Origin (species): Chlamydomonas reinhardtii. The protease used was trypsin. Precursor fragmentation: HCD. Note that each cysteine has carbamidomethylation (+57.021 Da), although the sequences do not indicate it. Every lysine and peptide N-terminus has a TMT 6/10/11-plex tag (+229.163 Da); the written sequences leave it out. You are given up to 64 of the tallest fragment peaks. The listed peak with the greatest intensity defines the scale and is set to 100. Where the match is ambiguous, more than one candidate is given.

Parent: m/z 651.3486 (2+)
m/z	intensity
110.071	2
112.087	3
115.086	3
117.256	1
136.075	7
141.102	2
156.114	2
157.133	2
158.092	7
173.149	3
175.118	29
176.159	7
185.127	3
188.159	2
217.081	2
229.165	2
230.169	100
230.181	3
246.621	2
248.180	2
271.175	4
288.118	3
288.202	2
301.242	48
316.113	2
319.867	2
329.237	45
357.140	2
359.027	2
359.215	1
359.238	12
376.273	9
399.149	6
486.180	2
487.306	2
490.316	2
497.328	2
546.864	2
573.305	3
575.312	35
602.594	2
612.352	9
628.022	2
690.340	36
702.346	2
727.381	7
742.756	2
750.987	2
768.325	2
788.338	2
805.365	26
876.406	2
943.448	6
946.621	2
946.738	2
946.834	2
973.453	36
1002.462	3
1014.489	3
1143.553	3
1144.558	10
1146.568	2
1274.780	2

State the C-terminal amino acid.
Arginine (R)

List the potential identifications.
VPAN[+0.9840]DSEALR
Probability correct: 99%

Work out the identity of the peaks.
{"230.169": "whole tag", "301.242": "a1", "329.237": "b1", "690.340": "y6", "973.453": "y9", "575.312": "y5", "175.118": "y1", "805.365": "y7", "359.238": "y3", "612.352": "b4", "158.092": "y1-NH3", "727.381": "b5", "399.149": "int(PAN[+0.9840]D)", "943.448": "b7", "271.175": "y2-NH3", "1014.489": "b8", "288.118": "int(SEA)", "112.087": "imm(R-NH3)", "185.127": "int(AL)", "497.328": "b3", "876.406": "y8", "288.202": "y2", "157.133": "int(AL-CO)", "788.338": "y7-NH3", "486.180": "int(PAN[+0.9840]DS)", "217.081": "int(SE)"}

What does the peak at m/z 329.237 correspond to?
m/z 329.237 is labelled b1, which refers to the first residue (V), charge 1+.

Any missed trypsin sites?
None present.

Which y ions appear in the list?
y1, y2, y3, y5, y6, y7, y8 and y9.